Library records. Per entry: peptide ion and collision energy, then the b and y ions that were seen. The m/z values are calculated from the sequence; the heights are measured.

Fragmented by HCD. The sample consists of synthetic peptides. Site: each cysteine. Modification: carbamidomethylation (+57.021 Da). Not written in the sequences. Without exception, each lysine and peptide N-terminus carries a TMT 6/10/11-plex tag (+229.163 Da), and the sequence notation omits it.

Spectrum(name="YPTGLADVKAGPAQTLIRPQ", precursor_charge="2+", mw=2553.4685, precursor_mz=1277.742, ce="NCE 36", moz=np.array([147.076,244.129,393.234,400.230,490.286,513.314,591.334,626.398,648.355,727.446,737.937,754.959,761.440,804.493,832.477,855.505,862.007,897.525,914.522,947.504,965.046,982.578,1021.588,1023.595,1046.572,1078.130,1080.616,1081.628,1151.653,1156.181,1403.830,1474.867,1508.911,1531.888,1607.979,1723.006,1794.043]), I=np.array([3,13,100,11,5,5,9,7,14,6,3,7,17,46,7,5,6,4,6,42,9,6,9,13,6,5,27,69,24,11,8,7,12,4,23,3,4]), ion=["y1","y2","b1","y3","b2","y4","b3","y5","b4","y6","b10^2+","y12^2+","b5","y13^2+","b6","y7","y14^2+","y15^2+","b14^2+","b7","b15^2+","y17^2+","b16^2+","y9","b8","b17^2+","y10","y19^2+","y11","b18^2+","b9","b10","y12","b11","y13","y14","y15"])

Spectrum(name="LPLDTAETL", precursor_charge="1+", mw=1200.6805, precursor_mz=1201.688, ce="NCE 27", moz=np.array([343.254,440.307,534.277,553.391,668.418,769.466,840.503,859.441,969.545,1070.593]), I=np.array([87,4,1,18,100,26,31,75,50,31]), ion=["b1","b2","y5","b3","b4","b5","b6","y8","b7","b8"])

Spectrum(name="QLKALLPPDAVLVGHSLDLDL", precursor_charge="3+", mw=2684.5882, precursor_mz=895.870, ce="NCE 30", moz=np.array([247.129,358.229,414.789,450.308,471.313,506.850,563.392,611.918,675.356,717.958,753.476,780.917,803.011,812.415,828.571,859.553,869.436,899.608,909.087,937.598,1006.127,1012.692,1049.643,1081.589,1125.776,1163.699,1251.694,1277.754,1463.774,1560.827,1673.911]), I=np.array([2,2,3,8,1,32,100,6,2,15,12,18,24,4,1,20,9,1,12,12,2,8,2,4,32,2,4,1,5,16,2]), ion=["y2","b1","b3^2+","b4^2+","b2","b5^2+","b6^2+","b7^2+","y6","b9^2+","b10^2+","y15^2+","b11^2+","y7","b3","b12^2+","y8","b4","b13^2+","b14^2+","b15^2+","b5","b16^2+","y10","b6","b18^2+","y12","b20^2+","y14","y15","y16"])

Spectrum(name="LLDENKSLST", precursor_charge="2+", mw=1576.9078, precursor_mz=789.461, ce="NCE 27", moz=np.array([343.254,456.338,571.365,586.358,629.874,686.416,700.408,729.932,764.472,814.451,878.514,1007.557,1122.584,1235.668]), I=np.array([50,26,94,31,44,98,20,100,8,7,17,53,21,27]), ion=["b1","b2","b3","b6^2+","b7^2+","b8^2+","b4","b9^2+","y5","b5","y6","y7","y8","y9"])

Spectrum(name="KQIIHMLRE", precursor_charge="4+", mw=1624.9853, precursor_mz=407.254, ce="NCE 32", moz=np.array([274.647,294.218,304.162,343.176,358.247,360.243,414.789,417.246,471.331,539.860,548.286,685.345,715.487,798.429,828.571,941.655]), I=np.array([1,8,3,16,72,7,100,23,66,12,57,36,1,4,2,1]), ion=["y4^2+","b1^2+","y2","y5^2+","b2^2+","b5^3+","b3^2+","y3","b4^2+","b5^2+","y4","y5","b2","y6","b3","b4"])

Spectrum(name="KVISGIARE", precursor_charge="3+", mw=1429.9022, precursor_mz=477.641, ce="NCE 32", moz=np.array([148.060,294.218,304.162,343.752,375.199,400.294,443.810,472.321,528.863,545.304,564.381,632.336,745.420,844.489]), I=np.array([24,49,3,58,4,58,22,100,89,17,61,58,31,22]), ion=["y1","b1^2+","y2","b2^2+","y3","b3^2+","b4^2+","b5^2+","b6^2+","y5","b7^2+","y6","y7","y8"])

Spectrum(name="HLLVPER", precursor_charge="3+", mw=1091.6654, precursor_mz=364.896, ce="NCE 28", moz=np.array([175.119,184.118,201.111,240.660,297.202,304.162,367.229,401.214,480.313,500.283,593.397,613.367,692.466]), I=np.array([27,5,15,10,8,7,64,100,73,28,37,14,2]), ion=["y1","b1^2+","y3^2+","b2^2+","b3^2+","y2","b1","y3","b2","y4","b3","y5","b4"])

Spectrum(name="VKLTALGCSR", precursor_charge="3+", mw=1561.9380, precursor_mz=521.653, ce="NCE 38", moz=np.array([175.119,262.151,329.239,343.752,400.294,422.182,450.818,479.203,486.336,542.878,571.389,592.287,617.861,651.404,663.324,694.920,764.372,877.456]), I=np.array([59,10,32,49,42,7,71,23,100,63,91,25,70,41,40,34,42,20]), ion=["y1","y2","b1","b2^2+","b3^2+","y3","b4^2+","y4","b5^2+","b6^2+","b7^2+","y5","y9^2+","b8^2+","y6","b9^2+","y7","y8"])

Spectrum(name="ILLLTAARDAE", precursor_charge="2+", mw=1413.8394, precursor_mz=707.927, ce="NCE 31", moz=np.array([148.060,219.098,343.254,456.338,490.226,541.368,561.263,569.422,598.882,632.300,634.400,682.506,733.348,783.554,846.432,854.591,925.628,959.516,1072.600]), I=np.array([8,7,100,63,4,30,7,52,87,18,38,38,42,22,41,10,9,34,61]), ion=["y1","y2","b1","b2","y4","b8^2+","y5","b3","b9^2+","y6","b10^2+","b4","y7","b5","y8","b6","b7","y9","y10"])

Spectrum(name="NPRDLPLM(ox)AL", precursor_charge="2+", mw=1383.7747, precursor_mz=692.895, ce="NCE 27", moz=np.array([132.102,203.139,344.213,350.174,413.243,461.769,518.311,560.311,591.829,597.367,627.347,673.395,712.394,825.478,1035.615,1041.576,1182.650]), I=np.array([3,8,28,13,7,5,11,20,65,4,59,73,100,10,6,10,2]), ion=["y1","y2","b1","y3","b5^2+","b6^2+","b7^2+","y5","b8^2+","b3","b9^2+","y6","b4","b5","b7","y9","b8"])

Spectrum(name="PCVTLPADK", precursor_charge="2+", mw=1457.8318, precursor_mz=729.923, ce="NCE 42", moz=np.array([327.223,376.276,487.254,491.303,562.340,586.322,659.393,687.370,772.477,800.454,873.524,897.507,968.544,972.593,1083.571]), I=np.array([2,94,54,15,7,38,100,68,26,26,10,1,2,2,6]), ion=["b1","y1","b2","y2","y3","b3","y4","b4","y5","b5","y6","b6","b7","y7","b8"])

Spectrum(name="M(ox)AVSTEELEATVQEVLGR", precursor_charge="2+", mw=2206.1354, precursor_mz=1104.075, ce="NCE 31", moz=np.array([175.119,232.140,345.224,377.206,444.293,448.243,547.311,573.336,634.343,701.394,735.391,800.462,864.433,901.510,972.547,993.476,1101.590,1106.560,1214.674,1235.603,1306.640,1343.717,1407.688,1472.759,1506.756,1573.807,1634.814,1660.839,1759.907,1763.857,1830.944,1862.926]), I=np.array([10,9,11,27,25,22,45,6,12,19,11,29,20,25,60,24,43,18,41,29,11,59,9,40,6,38,5,100,27,4,31,5]), ion=["y1","y2","y3","b1","y4","b2","b3","y5","b4","y6","b5","y7","b6","y8","y9","b7","y10","b8","y11","b9","b10","y12","b11","y13","b12","y14","b13","y15","y16","b14","y17","b15"])